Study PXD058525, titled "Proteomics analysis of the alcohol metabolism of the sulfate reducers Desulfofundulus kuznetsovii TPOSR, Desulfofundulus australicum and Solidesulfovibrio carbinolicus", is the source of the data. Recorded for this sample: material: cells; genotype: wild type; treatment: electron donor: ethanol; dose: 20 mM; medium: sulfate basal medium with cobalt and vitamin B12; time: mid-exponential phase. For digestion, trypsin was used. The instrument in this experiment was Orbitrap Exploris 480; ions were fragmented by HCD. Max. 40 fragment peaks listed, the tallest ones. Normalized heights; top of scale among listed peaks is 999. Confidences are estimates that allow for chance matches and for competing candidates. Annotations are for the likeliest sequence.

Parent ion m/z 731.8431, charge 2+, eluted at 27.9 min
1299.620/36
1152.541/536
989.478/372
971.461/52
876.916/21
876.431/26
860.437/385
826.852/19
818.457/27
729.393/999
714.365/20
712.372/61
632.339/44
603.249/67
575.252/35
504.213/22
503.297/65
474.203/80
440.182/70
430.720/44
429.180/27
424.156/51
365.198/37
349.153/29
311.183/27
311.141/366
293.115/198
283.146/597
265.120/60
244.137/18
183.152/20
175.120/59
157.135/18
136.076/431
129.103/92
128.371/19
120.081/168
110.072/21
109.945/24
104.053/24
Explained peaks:
- 175.120: y1
- 503.297: y4
- 632.339: y5
- 729.393: y6
- 365.198: y6++
- 860.437: y7
- 430.720: y7++
- 989.478: y8
- 1152.541: y9
- 1299.620: y10
- 311.141: b2
- 474.203: b3
- 603.249: b4
- 712.372: y6-NH3
- 971.461: y8-H2O
- 283.146: a2
- 575.252: a4
- 265.120: internal-YE-CO
- 293.115: internal-YE
- 424.156: internal-YEM
- 440.182: internal-FYE
- 104.053: M immonium
- 120.081: F immonium
- 136.076: Y immonium
Match: YFYEMPENTIR (0.99)
PTMs: none
Chemical formula: C67H95N15O20S
Calculated monoisotopic mass: 1461.6599 Da
Precursor mass error: +8.1 ppm
Bonds covered: 8 of 10
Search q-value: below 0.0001
Source protein: Menaquinol oxidoreductase (C3Y92_18540, A0A4P6HUG8)
Observed mass: 1461.672 Da
Order not fixed by the main ion series: N8-I10